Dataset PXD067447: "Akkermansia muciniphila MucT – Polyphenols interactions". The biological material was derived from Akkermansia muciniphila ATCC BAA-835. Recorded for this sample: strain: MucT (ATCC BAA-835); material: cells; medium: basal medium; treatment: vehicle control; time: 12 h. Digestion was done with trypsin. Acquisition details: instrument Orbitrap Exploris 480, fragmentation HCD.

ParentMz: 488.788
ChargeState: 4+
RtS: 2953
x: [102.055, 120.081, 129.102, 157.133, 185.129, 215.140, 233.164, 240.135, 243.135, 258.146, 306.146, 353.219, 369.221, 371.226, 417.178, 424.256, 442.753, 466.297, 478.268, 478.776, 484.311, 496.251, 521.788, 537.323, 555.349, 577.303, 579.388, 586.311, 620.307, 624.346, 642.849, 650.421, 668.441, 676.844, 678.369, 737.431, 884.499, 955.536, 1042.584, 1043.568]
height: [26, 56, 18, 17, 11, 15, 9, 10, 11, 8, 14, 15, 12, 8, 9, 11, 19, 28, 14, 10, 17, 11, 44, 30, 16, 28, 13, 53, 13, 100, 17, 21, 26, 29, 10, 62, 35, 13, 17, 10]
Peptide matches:
1) EKILLALESAFLSAYRK 0.99
Modifications: none | Molecular formula: C91H150N22O25 | Matched intensity: 87% | Bonds covered: 12 of 16 | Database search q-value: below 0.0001 | Measured neutral mass: 1951.123 Da
Peak labels: 102.055 [a(1)] | 120.081 [imm. F] | 129.102 [y(1)-H2O] | 157.133 [int. LA-CO] | 185.129 [int. LA] | 215.140 [int. LE-CO] | 240.135 [b(2)-H2O] | 243.135 [int. LE] | 258.146 [b(2)] | 306.146 [int. SAF] | 353.219 [b(3)-H2O] | 369.221 [y(6)++] | 371.226 [b(3)] | 442.753 [y(7)++] | 466.297 [b(4)-H2O] | 478.268 [y(8)++] | 484.311 [b(4)] | 521.788 [y(9)++] | 537.323 [y(4)] | 577.303 [y(10)-H2O++] | 579.388 [b(5)-H2O] | 586.311 [y(10)++] | 624.346 [y(5)] | 642.849 [y(11)++] | 650.421 [b(6)-H2O] | 668.441 [b(6)] | 678.369 [y(12)++] | 737.431 [y(6)] | 884.499 [y(7)] | 955.536 [y(8)] | 1042.584 [y(9)]